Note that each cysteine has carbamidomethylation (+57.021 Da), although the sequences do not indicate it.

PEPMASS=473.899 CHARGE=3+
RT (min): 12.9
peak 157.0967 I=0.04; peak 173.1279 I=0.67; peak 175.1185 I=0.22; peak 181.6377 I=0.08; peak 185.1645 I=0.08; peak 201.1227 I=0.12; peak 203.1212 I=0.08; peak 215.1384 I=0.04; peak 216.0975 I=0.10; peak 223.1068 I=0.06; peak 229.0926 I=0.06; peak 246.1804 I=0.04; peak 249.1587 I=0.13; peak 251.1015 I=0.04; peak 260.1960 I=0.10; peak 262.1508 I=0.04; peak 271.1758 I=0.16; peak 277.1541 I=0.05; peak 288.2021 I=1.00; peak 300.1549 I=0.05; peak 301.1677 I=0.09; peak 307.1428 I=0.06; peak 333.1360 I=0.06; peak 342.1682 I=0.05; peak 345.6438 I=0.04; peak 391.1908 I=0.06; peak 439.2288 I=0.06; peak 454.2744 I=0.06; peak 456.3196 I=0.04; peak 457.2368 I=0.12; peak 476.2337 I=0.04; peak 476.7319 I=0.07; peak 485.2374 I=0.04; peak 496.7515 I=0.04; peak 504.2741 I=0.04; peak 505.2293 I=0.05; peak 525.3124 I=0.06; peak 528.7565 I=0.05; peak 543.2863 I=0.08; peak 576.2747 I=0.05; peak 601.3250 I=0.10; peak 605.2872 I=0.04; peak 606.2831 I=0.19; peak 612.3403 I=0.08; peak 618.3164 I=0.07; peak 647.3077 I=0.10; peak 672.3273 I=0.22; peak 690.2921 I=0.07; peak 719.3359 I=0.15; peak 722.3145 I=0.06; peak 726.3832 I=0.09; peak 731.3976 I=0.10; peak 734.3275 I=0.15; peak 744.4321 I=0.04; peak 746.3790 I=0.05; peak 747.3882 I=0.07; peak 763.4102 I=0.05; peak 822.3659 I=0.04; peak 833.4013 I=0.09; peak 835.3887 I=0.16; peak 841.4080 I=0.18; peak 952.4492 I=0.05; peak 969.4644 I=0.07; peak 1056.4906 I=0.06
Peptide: SIYSQDNSAGHIK 99%
PTMs: none
Elemental formula: C60H94N18O22
Intensity explained: 28%
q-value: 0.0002
Species: Saccharomyces cerevisiae
Measured neutral mass: 1418.675 Da
Fragment assignments:
- a2, 173.13
- b2, 201.12
- internal SAG, 216.10
- y2, 260.20
- y4, 454.27
- y9-H2O²⁺, 476.23
- y9-NH3²⁺, 476.73
- y9²⁺, 485.24
- y5, 525.31
- y10²⁺, 528.76
- y6, 612.34
- y7, 726.38
- y8, 841.41
- y9-NH3, 952.45
- y9, 969.46
- y10, 1056.49

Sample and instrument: The sample was prepared from Saccharomyces cerevisiae. Sample conditions: strain: BY4741; material: isolated vacuoles; genotype: vps35 deletion; time: stationary phase. For digestion, trypsin was used. The measurements used Orbitrap Eclipse as the mass spectrometer and HCD for fragmentation.